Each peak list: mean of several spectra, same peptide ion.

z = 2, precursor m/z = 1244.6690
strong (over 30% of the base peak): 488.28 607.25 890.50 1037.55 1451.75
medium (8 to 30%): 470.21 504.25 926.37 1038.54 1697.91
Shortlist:
  GHIALDIAVFPNGTTGHALDILSR [60%]
  other [40%]
Fragment assignments: 470.21 (y4-H2O); 488.28 (y4); 607.25 (b6); 890.50 (b9); 1037.55 (b10); 1038.54 (b10 isotope); 1451.75 (y14); 1697.91 (y16)

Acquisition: Sampled organism(s): Zea mays. Fragmentation technique: HCD. Low-resolution MS/MS; allow 0.5 m/z on fragment masses.